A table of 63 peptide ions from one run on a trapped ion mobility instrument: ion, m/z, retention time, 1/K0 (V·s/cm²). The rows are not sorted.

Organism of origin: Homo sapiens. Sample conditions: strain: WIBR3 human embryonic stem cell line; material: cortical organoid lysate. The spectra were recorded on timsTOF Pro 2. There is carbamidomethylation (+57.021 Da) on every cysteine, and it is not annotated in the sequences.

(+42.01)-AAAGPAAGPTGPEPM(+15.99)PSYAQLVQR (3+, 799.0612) RT 58.5 min; 1/K0 = 0.961
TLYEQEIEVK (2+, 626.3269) RT 37.6 min; 1/K0 = 0.909
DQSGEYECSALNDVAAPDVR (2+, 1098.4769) RT 52.2 min; 1/K0 = 1.136
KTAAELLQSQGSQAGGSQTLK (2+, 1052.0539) RT 31.6 min; 1/K0 = 1.144
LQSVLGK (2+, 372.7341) RT 16.5 min; 1/K0 = 0.705
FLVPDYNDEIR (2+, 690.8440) RT 55.1 min; 1/K0 = 0.940
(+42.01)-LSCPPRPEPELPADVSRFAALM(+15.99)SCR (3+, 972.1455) RT 90.0 min; 1/K0 = 0.958
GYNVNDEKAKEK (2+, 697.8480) RT 3.7 min; 1/K0 = 0.933
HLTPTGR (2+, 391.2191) RT 1.1 min; 1/K0 = 0.756
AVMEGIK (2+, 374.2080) RT 14.7 min; 1/K0 = 0.692
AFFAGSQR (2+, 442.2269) RT 17.9 min; 1/K0 = 0.768
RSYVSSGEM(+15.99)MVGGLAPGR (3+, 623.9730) RT 42.7 min; 1/K0 = 0.878
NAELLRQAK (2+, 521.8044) RT 8.9 min; 1/K0 = 0.833
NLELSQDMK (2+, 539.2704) RT 28.7 min; 1/K0 = 0.847
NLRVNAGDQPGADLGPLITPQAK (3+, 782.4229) RT 53.4 min; 1/K0 = 0.901
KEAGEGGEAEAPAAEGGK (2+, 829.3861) RT 7.0 min; 1/K0 = 0.978
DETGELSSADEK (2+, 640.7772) RT 16.3 min; 1/K0 = 0.903
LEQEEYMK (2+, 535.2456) RT 17.1 min; 1/K0 = 0.849
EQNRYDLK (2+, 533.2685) RT 6.5 min; 1/K0 = 0.838
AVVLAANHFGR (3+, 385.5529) RT 26.3 min; 1/K0 = 0.707
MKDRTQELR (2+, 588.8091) RT 3.5 min; 1/K0 = 0.879
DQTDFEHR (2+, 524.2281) RT 7.0 min; 1/K0 = 0.810
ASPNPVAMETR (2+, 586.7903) RT 22.1 min; 1/K0 = 0.858
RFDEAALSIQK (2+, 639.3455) RT 32.5 min; 1/K0 = 0.913
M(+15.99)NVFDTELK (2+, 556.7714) RT 38.9 min; 1/K0 = 0.873
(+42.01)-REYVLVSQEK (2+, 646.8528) RT 56.4 min; 1/K0 = 0.925
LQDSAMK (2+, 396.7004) RT 5.2 min; 1/K0 = 0.720
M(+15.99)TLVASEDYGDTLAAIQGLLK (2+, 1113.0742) RT 90.3 min; 1/K0 = 1.198
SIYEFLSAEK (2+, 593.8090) RT 55.0 min; 1/K0 = 0.847
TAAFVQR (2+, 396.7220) RT 10.4 min; 1/K0 = 0.710
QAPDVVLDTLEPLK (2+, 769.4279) RT 65.4 min; 1/K0 = 0.988
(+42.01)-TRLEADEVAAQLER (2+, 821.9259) RT 58.3 min; 1/K0 = 1.010
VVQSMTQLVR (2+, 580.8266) RT 35.6 min; 1/K0 = 0.870
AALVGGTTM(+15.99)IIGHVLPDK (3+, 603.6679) RT 56.8 min; 1/K0 = 0.854
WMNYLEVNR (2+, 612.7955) RT 50.7 min; 1/K0 = 0.882
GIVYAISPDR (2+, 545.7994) RT 38.0 min; 1/K0 = 0.844
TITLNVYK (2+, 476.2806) RT 29.9 min; 1/K0 = 0.790
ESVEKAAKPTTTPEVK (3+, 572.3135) RT 13.0 min; 1/K0 = 0.836
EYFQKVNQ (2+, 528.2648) RT 17.7 min; 1/K0 = 0.821
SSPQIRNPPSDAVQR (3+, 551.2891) RT 16.9 min; 1/K0 = 0.770
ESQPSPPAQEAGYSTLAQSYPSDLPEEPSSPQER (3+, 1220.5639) RT 56.9 min; 1/K0 = 1.095
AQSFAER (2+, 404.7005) RT 5.8 min; 1/K0 = 0.723
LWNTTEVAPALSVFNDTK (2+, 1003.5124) RT 74.2 min; 1/K0 = 1.125
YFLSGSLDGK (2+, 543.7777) RT 43.6 min; 1/K0 = 0.839
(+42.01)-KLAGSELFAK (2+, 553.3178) RT 45.0 min; 1/K0 = 0.863
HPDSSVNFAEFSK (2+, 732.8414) RT 35.6 min; 1/K0 = 0.959
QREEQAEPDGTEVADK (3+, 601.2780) RT 10.7 min; 1/K0 = 0.778
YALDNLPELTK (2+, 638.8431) RT 55.2 min; 1/K0 = 0.909
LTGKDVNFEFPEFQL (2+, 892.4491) RT 81.2 min; 1/K0 = 1.041
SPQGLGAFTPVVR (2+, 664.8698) RT 51.1 min; 1/K0 = 0.903
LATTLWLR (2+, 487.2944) RT 52.4 min; 1/K0 = 0.805
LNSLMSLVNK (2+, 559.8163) RT 51.7 min; 1/K0 = 0.843
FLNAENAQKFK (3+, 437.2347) RT 24.2 min; 1/K0 = 0.749
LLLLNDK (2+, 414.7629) RT 40.5 min; 1/K0 = 0.745
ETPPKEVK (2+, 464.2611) RT 3.4 min; 1/K0 = 0.794
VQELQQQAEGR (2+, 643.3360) RT 12.2 min; 1/K0 = 0.904
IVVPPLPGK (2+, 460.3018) RT 44.7 min; 1/K0 = 0.762
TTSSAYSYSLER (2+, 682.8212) RT 27.4 min; 1/K0 = 0.933
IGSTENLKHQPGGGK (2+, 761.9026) RT 4.1 min; 1/K0 = 0.994
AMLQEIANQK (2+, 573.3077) RT 30.8 min; 1/K0 = 0.862
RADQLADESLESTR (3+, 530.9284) RT 24.1 min; 1/K0 = 0.810
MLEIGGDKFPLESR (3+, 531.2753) RT 53.6 min; 1/K0 = 0.765
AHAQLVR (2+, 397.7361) RT 3.5 min; 1/K0 = 0.747